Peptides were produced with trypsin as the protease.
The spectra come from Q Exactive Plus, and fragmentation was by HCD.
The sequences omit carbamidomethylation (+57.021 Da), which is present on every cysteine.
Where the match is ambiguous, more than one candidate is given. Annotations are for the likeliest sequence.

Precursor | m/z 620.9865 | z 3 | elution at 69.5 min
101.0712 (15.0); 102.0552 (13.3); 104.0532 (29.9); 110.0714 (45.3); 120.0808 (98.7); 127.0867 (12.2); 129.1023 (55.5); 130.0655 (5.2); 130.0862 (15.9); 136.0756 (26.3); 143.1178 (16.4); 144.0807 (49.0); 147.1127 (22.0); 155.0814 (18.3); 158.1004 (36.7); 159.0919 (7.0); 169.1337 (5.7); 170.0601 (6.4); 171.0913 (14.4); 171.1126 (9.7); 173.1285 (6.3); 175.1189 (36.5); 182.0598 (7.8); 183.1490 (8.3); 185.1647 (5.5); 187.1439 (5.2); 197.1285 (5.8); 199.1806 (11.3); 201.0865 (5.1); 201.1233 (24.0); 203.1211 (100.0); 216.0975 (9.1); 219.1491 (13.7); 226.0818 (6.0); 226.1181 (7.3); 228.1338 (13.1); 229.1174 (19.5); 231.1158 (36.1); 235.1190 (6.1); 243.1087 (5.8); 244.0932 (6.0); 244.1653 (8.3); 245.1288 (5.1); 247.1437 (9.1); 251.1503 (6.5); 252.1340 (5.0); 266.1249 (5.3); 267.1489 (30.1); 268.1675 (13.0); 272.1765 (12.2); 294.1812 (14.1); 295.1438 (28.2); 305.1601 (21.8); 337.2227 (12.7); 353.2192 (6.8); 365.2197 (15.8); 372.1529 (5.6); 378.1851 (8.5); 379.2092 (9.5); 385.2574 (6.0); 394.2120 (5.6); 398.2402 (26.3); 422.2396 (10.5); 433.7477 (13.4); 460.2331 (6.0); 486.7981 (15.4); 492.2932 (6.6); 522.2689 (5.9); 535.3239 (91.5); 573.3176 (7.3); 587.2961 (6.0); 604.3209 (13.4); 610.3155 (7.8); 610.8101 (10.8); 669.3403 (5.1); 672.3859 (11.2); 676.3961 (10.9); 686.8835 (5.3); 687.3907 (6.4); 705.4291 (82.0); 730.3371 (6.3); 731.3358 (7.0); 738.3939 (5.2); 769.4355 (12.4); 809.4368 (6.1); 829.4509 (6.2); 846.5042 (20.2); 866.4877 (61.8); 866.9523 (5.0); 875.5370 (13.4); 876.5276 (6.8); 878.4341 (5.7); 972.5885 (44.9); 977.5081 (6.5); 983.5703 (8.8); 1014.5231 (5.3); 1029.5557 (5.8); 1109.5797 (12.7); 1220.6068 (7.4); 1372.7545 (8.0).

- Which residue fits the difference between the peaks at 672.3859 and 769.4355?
  Gap of 97.0496 observed, consistent with residue mass 97.0528 for proline (P).

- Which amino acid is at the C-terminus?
  Lysine (K).

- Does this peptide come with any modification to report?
  No, there is none to report.

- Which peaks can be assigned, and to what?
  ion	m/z
y(1) +K	147.1127
y(2) +F	294.1812
y(4) +QI	535.3239
y(4)++	268.1675
y(5) +H	672.3859
y(6) +P	769.4355
y(7) +P	866.4877
y(7)++	433.7477
y(9) +NE	1109.5797
b(2) +MV	231.1158
b(3) +F	378.1851
y(1)-H2O	129.1023
y(1)-NH3	130.0862
y(10)-NH3	1220.6068
y(10)-H2O++	610.3155
y(10)-NH3++	610.8101
a(2)	203.1211
internal QNE	372.1529
internal HQI	379.2092
internal VFF	394.2120
internal PPHQ	460.2331
internal FFVQ	522.2689
internal PPHQI	573.3176
imm(Q)	101.0712
imm(E)	102.0552
imm(M)	104.0532
imm(H)	110.0714
imm(F)	120.0808

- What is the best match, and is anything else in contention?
  MVFFVQNEPPHQIFK - 0.98

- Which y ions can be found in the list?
  y1, y2, y4, y5, y6, y7 and y9.

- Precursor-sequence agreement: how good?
  Compared with the calculated m/z (620.9870), the error amounts to -0.9 ppm.

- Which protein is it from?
  Dyslexia-associated protein KIAA0319-like protein (KIAA0319L, Q8IZA0), residues 841 to 855.

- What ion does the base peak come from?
  m/z 203.1211: a(2), the first 2 residues (MV), charge 1+, minus CO.